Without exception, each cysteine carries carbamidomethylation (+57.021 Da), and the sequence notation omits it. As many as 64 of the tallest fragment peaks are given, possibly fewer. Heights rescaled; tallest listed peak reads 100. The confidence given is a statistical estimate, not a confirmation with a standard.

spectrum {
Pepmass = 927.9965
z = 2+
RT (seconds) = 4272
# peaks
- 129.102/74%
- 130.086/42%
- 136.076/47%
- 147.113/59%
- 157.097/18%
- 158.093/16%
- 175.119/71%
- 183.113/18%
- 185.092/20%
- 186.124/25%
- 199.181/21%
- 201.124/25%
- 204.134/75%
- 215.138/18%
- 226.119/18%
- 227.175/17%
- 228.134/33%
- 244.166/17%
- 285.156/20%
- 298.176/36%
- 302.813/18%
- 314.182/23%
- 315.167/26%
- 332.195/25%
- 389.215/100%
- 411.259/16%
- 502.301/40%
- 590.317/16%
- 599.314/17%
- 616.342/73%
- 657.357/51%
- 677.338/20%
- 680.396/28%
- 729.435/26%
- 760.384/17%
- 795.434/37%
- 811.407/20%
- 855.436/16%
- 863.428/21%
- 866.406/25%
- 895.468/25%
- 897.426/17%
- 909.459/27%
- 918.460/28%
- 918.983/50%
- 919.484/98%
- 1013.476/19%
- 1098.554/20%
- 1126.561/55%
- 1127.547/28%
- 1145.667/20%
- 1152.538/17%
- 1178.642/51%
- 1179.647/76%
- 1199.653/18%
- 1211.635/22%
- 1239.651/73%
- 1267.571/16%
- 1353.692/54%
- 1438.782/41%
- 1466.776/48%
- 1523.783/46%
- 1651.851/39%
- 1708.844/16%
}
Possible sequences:
- IH[Oxidation]NDVDRFLINLGQGK	70%
Assigned peaks: 147.113 is y1, 204.134 is y2, 332.195 is y3, 389.215 is y4, 502.301 is y5, 616.342 is y6, 729.435 is y7, 1145.667 is y10, 680.396 is y12++, 866.406 is b7, 1013.476 is b8, 1126.561 is b9, 1239.651 is b10, 1353.692 is b11, 677.338 is b11++, 1466.776 is b12, 1523.783 is b13, 1651.851 is b14, 1708.844 is b15, 129.102 is y1-H2O, 130.086 is y1-NH3, 186.124 is y2-H2O, 314.182 is y3-H2O, 315.167 is y3-NH3, 599.314 is y6-NH3, 1438.782 is a12, 918.983 is precursor-H2O++, 919.484 is precursor-NH3++, 199.181 is internal LI-CO, 227.175 is internal LI, 228.134 is internal IN, 285.156 is internal NLG

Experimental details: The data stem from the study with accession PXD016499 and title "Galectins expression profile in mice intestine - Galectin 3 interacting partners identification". Sample origin: Mus musculus. Sample details: strain: C57BL/6; material: jejunum enterocytes. The proteins were cleaved with trypsin. Frag. method: HCD.